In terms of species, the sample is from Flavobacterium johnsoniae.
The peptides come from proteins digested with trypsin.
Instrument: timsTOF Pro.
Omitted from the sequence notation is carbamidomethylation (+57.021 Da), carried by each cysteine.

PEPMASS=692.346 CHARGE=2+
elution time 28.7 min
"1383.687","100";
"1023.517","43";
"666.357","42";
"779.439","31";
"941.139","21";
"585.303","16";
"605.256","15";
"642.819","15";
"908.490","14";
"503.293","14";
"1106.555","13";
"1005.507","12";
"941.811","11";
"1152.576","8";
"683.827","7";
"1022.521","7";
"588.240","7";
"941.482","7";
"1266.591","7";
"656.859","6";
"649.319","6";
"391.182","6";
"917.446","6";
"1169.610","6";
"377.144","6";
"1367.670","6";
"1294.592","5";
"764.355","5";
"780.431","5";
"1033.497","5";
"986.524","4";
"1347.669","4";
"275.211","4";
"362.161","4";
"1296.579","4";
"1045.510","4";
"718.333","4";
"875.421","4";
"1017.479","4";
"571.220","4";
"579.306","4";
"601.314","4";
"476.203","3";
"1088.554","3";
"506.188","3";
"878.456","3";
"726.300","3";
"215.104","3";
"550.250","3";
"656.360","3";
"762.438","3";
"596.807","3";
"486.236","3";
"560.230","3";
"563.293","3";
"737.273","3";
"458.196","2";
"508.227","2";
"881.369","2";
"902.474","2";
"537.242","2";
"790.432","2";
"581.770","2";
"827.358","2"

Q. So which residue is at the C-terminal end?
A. K, that is, lysine.

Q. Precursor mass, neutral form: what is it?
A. The m/z less the proton mass (1.00728), all multiplied by 2, is 1382.677 Da.

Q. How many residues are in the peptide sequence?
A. Its length is 12 residues.

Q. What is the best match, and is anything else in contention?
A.
1) VDFNELYNGGKK (confidence 99%)

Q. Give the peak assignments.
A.
  215.10 b2
  275.21 y2
  377.14 internal-DFN
  458.20 b4-H2O
  503.29 y5
  506.19 internal-DFNE
  585.30 y10++
  588.24 b5-NH3
  605.26 b5
  642.82 y11++
  649.32 y6-NH3
  666.36 y6
  683.83 precursor-NH3++
  718.33 b6
  779.44 y7
  908.49 y8
  1005.51 y9-NH3
  1022.52 y9
  1152.58 y10-NH3
  1169.61 y10
  1266.59 y11-H2O
  1383.69 precursor

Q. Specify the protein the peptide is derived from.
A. Large ribosomal subunit protein bL17 (rplQ, A5FN14), residues 116 to 127.

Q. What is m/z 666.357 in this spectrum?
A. The m/z 666.357 peak is y6, meaning the last 6 residues (YNGGKK), charge 1+.

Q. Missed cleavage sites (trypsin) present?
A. Total missed: 1 (after K11).

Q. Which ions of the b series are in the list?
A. b2, b5 and b6.